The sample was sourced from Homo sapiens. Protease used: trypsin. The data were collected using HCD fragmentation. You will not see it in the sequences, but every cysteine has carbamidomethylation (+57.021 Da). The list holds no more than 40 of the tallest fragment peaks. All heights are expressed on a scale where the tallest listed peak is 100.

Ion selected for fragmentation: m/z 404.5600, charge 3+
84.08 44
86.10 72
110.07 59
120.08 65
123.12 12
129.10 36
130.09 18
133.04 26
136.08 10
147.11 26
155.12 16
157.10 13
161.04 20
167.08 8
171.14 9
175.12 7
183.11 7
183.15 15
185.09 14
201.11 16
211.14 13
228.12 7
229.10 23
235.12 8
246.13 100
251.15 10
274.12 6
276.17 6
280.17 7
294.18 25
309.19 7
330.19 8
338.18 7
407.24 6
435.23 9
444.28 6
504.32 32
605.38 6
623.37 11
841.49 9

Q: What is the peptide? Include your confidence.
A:
1. CLPSIHPIFK, probability 0.99

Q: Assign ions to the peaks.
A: y1 = 147.11, y2 = 294.18, y4 = 504.32, y7 = 841.49, b2 = 274.12, y1-18 = 129.10, y1-17 = 130.09, y2-18 = 276.17, a1 = 133.04, a2 = 246.13, PS-28 internal = 157.10, PS-18 internal = 167.08, LP-28 internal = 183.15, PS internal = 185.09, LP internal = 211.14, HP internal = 235.12, IH internal = 251.15, SIH internal = 338.18, imm(K-17) = 84.08, imm(L/I) = 86.10, imm(H) = 110.07, imm(F) = 120.08

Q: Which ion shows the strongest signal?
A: You are looking at a2 at m/z 246.13, which corresponds to the first 2 residues (CL), charge 1+, minus CO.